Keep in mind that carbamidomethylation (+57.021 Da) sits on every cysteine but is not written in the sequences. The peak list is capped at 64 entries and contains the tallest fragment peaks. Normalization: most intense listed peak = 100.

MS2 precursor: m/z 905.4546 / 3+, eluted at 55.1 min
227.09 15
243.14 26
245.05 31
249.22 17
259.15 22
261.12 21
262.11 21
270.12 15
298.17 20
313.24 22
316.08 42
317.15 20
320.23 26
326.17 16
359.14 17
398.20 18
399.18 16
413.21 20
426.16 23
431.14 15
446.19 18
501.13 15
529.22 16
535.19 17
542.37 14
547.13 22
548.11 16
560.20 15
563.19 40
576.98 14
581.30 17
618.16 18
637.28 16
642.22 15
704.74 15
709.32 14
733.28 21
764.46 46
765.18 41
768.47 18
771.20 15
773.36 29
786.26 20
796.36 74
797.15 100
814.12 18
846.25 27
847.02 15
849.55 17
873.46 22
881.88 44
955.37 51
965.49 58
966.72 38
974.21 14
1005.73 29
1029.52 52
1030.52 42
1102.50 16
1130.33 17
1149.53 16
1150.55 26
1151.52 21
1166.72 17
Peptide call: EDAFNQTFAVPSAGIHPGMVPLLM[Oxidation]R [uncertain, 50%]; or EDAFNQTFAVPSAGIHPGM[Oxidation]VPLLMR [uncertain, 50%]
Protein: 2,3-diketo-5-methylthiopentyl-1-phosphate enolase (mtnW, O31666)
Protein positions: 317-341
Peak identities for the first candidate: 227.09 is b2-18, 245.05 is b2, 298.17 is b3-18, 316.08 is b3, 560.20 is b5-17, 637.28 is y18^3+, 704.74 is y13^2+, 709.32 is b14-18^2+, 796.36 is y15^2+, 846.25 is y16^2+, 881.88 is y17^2+, 955.37 is y18^2+, 1005.73 is y19^2+, 1029.52 is y9, 1030.52 is y9 isotope, 1149.53 is y10-17, 1166.72 is y10

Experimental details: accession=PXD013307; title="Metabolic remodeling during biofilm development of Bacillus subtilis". Organism: Bacillus subtilis subsp. subtilis NCIB 3610 = ATCC 6051 = DSM 10. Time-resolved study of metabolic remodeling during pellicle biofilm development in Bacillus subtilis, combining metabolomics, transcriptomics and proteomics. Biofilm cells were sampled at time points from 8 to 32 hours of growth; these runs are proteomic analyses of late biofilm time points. The digesting enzyme was trypsin. The technique used to fragment the peptides was HCD. Fragment tolerance: 0.5 m/z.